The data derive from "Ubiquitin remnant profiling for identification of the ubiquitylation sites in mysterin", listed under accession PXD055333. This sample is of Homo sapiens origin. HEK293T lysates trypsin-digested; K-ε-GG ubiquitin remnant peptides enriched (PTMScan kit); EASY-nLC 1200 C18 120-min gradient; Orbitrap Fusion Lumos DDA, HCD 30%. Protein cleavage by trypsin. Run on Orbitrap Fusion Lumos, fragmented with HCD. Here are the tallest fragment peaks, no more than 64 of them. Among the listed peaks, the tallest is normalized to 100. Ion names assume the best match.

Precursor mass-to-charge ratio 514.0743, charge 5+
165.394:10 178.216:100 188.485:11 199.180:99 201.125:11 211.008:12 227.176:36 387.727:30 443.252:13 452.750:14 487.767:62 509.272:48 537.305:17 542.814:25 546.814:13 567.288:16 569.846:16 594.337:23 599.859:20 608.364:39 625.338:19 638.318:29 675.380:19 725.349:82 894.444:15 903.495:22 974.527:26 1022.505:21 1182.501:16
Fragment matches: {"a_2": 199.180, "b_2": 227.176, "y_7++": 387.727, "y_9++": 487.767, "y_10++": 537.305, "y_6": 675.380, "y_8": 903.495, "y_9": 974.527}
Putative peptide: IIGAK[+114.0429]DHASIQMNVAEVDKVTGR
Certainty: probable, 90%
Mods: a diglycine remnant of ubiquitin on K5
Mass error: +0.7 ppm
Intensity explained: 36%
Cleavages seen: 6 of 22
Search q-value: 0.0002
Measured neutral mass: 2565.335 Da
Order not shown by the fragments: G3-N13, D18-R23